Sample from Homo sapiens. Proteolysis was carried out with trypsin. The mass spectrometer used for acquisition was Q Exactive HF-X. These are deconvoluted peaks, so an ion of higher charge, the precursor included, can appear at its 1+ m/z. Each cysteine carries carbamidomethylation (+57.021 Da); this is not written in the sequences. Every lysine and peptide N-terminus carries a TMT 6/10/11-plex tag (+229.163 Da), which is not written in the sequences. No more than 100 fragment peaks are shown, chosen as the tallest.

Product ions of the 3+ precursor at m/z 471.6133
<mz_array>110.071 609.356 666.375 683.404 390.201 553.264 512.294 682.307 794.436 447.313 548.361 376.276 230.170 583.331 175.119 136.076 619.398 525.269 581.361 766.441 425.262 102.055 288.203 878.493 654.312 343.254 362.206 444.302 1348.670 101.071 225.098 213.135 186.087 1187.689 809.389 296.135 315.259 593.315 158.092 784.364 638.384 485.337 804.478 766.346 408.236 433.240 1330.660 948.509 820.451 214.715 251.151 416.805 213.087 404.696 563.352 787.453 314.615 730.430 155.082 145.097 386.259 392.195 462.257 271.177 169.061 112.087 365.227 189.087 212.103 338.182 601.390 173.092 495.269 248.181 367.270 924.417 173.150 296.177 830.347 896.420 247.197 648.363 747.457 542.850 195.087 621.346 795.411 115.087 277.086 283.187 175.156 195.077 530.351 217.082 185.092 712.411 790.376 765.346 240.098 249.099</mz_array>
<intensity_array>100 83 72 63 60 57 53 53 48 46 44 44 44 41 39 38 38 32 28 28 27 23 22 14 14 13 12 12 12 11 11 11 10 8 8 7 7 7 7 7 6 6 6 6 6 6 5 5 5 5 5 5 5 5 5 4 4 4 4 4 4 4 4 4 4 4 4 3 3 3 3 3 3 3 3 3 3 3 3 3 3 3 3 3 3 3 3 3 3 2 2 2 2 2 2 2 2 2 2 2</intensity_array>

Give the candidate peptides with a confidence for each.
LEHGQATAK
Probability: 99%

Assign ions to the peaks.
imm Q = 101.071, imm E = 102.055, imm H = 110.071, whole tag = 230.170, b3-H2O++ = 296.177, a1+ = 315.259, b1+ = 343.254, y5-H2O++ = 365.227, y1+ = 376.276, b6++ = 433.240, a2+ = 444.302, y2+ = 447.313, y3-H2O+ = 530.351, y3+ = 548.361, a3+ = 581.361, y4-H2O+ = 601.390, b3+ = 609.356, y4+ = 619.398, a4+ = 638.384, b4-H2O+ = 648.363, b4+ = 666.375, y5-NH3+ = 730.430, y5+ = 747.457, a5+ = 766.441, y6-NH3+ = 787.453, b5+ = 794.436, y6+ = 804.478, b7-H2O+ = 948.509

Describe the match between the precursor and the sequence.
The m/z calculates to 471.6136, so the error is -0.6 ppm.

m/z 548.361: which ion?
m/z 548.361 is due to y3+, that is, the last 3 residues (TAK), charge 1+.

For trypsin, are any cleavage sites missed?
It has none.